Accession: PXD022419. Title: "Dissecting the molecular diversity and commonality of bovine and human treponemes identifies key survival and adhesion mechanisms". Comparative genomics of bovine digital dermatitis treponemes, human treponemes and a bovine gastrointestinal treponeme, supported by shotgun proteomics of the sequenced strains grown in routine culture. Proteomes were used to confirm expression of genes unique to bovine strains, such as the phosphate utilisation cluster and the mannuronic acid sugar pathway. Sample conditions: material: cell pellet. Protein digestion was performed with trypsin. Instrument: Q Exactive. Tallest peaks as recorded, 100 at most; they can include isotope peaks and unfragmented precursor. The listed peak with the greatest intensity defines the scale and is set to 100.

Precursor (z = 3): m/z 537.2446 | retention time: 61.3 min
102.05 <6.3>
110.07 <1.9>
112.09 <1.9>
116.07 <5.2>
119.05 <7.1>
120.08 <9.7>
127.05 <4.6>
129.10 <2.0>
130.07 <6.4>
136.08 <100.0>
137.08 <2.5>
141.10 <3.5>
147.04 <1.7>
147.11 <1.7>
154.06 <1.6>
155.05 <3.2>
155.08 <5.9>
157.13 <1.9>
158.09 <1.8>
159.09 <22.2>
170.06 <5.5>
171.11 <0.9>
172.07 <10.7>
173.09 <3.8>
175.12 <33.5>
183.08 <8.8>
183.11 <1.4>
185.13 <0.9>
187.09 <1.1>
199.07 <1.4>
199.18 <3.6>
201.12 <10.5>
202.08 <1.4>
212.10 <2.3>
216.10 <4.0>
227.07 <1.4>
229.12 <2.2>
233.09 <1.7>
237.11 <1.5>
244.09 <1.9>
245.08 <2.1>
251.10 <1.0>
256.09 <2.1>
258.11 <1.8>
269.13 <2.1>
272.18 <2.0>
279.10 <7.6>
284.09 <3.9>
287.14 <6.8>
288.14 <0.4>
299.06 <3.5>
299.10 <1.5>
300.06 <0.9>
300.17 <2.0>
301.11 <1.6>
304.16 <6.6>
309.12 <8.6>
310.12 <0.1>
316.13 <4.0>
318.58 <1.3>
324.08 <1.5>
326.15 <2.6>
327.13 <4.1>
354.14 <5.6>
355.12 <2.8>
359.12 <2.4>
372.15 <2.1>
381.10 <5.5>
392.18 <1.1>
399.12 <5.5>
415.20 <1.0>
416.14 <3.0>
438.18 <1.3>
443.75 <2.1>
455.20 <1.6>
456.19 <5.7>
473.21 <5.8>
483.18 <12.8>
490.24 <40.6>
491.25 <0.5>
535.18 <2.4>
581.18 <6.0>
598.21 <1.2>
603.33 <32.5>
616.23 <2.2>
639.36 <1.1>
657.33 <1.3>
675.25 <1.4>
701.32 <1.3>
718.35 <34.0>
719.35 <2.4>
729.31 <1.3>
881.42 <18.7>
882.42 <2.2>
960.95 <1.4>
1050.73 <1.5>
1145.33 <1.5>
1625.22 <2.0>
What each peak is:
- 175.12: y1
- 304.16: y2
- 490.24: y3
- 603.33: y4
- 718.35: y5
- 881.42: y6
- 258.11: b3
- 372.15: b4
- 616.23: b6
- 729.31: b7
- 158.09: y1-NH3
- 287.14: y2-NH3
- 473.21: y3-NH3
- 237.11: y3-NH3^2+
- 183.08: b2-H2O
- 354.14: b4-H2O
- 355.12: b4-NH3
- 483.18: b5-H2O
- 598.21: b6-H2O
- 102.05: a1
- 173.09: a2
- 172.07: int. GN
- 201.12: int. DI-CO
- 227.07: int. ED-H2O
- 229.12: int. DI
- 244.09: int. NE
- 245.08: int. ED
- 251.10: int. YD-CO
- 272.18: int. IW-CO
- 279.10: int. YD
- 288.14: int. WE-CO
- 300.17: int. IW
- 301.11: int. GNE
- 316.13: int. WE
- 359.12: int. NED
- 392.18: int. DIY
- 415.20: int. DIW
- 416.14: int. GNED
- 112.09: Imm-R-NH3
- 136.08: Imm-Y
- 159.09: Imm-W
- 137.08: Imm-Y iso1
- 491.25: y3 iso1
- 719.35: y5 iso1
- 882.42: y6 iso1
Sequence: EAGNEDIYDIWER (0.99)
Precursor error: +3.9 ppm | Cleavages seen: 9 of 12 | Observed mass: 1608.712 Da